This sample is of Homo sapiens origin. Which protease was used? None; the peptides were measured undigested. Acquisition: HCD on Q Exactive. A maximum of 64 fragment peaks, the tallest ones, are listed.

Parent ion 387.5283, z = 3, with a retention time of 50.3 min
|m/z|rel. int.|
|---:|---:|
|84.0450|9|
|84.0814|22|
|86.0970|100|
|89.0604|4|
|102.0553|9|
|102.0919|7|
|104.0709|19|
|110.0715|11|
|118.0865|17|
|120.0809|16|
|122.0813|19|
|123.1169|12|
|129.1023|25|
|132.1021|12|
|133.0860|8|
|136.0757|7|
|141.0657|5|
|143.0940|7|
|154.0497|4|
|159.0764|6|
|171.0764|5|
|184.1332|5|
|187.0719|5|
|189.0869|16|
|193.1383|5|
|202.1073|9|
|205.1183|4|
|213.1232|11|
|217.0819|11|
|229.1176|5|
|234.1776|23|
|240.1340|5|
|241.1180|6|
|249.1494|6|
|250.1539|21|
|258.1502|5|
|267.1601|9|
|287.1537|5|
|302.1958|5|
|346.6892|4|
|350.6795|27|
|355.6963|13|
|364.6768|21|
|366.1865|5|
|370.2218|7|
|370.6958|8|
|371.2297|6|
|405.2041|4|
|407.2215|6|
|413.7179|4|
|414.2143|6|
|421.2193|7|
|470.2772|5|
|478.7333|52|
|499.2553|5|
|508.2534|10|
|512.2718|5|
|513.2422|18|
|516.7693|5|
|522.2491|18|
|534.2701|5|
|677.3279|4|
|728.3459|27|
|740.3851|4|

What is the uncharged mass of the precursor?
1159.563 Da, found by subtracting 1.00728 from the m/z and multiplying the difference by 3.

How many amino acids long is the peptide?
Residue count: 10.

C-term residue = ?
The residue is valine (V).

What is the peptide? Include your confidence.
SEARFHIDSV [0.99]

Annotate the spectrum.
| m/z | ion |
|---|---|
| 86.0970 | imm. L/I |
| 478.7333 | b8++ |
| 728.3459 | b6 |
| 364.6768 | b6++ |
| 522.2491 | b9++ |
| 513.2422 | b9-H2O++ |
| 118.0865 | y1 |
| 120.0809 | imm. F |
| 189.0869 | a2 |
| 217.0819 | b2 |
| 110.0715 | imm. H |
| 102.0553 | imm. E |
| 84.0450 | imm. E-H2O |
| 421.2193 | b7++ |
| 512.2718 | int. ARFH |
| 229.1176 | int. ID |
| 205.1183 | y2 |